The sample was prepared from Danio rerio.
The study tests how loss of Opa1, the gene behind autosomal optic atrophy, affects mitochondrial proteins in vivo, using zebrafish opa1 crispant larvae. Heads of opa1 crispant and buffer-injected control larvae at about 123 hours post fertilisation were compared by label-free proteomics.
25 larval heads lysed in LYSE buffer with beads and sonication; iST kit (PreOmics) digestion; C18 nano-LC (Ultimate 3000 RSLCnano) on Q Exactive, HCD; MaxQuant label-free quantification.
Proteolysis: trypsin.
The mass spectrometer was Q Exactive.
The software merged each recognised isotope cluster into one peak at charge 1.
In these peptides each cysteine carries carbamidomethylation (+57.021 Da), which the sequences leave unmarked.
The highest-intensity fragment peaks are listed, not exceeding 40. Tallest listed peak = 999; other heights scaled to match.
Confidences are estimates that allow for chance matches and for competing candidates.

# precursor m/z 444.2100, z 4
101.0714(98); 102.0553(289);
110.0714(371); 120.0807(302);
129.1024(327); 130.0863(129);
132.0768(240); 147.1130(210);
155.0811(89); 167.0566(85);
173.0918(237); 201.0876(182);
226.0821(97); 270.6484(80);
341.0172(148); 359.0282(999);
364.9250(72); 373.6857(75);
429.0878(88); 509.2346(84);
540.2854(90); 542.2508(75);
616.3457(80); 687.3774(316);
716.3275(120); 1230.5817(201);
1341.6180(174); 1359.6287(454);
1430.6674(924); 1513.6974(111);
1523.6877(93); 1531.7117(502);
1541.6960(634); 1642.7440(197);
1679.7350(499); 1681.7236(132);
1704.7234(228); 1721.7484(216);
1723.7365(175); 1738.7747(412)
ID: NQTAEREEFEHQQK
Chance of being right: 0.90
Modified residues: none
Elemental formula: C73H112N24O28
Error: +1.7 ppm
Intensity explained: 46%
Backbone bonds with an ion: 6 of 13
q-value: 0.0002
From protein: Heat shock cognate 71 kDa protein (hspa8, Q90473)
Precursor neutral mass: 1772.811 Da
Residues whose order the peaks leave open: N1-Q2, R6-E10, H11-Q13
Assigned peaks: 101.0714 = imm. Q, 102.0553 = imm. E, 110.0714 = imm. H, 120.0807 = imm. F, 129.1024 = y1-H2O, 130.0863 = y1-NH3, 147.1130 = y1, 226.0821 = b2-NH3, 270.6484 = y4++, 540.2854 = y4, 1230.5817 = y9, 1341.6180 = y10-H2O, 1359.6287 = y10, 1430.6674 = y11, 1513.6974 = y12-H2O, 1531.7117 = y12, 1642.7440 = y13-NH3